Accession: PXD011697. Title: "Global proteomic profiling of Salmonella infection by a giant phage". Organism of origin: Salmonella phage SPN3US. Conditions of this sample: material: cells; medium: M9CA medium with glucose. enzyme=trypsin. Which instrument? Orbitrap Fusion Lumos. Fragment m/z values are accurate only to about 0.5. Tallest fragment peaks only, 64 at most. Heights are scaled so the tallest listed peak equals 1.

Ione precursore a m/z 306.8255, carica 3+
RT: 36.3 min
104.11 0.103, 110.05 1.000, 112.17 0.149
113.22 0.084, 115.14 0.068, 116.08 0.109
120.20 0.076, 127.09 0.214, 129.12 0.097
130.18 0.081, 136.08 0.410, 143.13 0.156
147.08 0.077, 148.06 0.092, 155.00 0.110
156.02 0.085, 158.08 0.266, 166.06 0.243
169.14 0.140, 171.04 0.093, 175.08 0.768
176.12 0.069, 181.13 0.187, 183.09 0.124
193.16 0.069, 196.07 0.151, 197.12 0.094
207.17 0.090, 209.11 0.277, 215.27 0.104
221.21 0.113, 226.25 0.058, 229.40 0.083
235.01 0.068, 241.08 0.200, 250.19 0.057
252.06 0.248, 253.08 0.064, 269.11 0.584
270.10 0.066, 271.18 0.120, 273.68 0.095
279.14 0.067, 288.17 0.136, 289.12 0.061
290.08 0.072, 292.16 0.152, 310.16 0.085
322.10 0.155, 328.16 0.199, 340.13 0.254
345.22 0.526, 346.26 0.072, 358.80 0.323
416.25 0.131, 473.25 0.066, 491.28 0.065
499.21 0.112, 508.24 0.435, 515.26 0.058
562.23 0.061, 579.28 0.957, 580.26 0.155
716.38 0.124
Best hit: AMHAYGLR
How sure: 0.99
Elemental formula: C40H63N13O10S
Theoretical neutral mass: 917.4542 Da
Precursor error: +0.6 ppm
Intensity explained: 53%
Bonds covered: 6 of 7
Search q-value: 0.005
Species: Salmonella phage
Neutral mass: 917.455 Da
Residues the ladder does not order: A1-M2
Assignments: 110.05 is immonium H | 579.28 is y5 | 175.08 is y1 | 345.22 is y3 | 508.24 is y4 | 136.08 is immonium Y | 358.80 is y6++ | 158.08 is y1-NH3 | 340.13 is b3 | 328.16 is y3-NH3 | 580.26 is y5 M+1 | 322.10 is b3-H2O | 288.17 is y2 | 716.38 is y6 | 271.18 is y2-NH3 | 104.11 is immonium M | 290.08 is y5++ | 491.28 is y4-NH3 | 562.23 is y5-NH3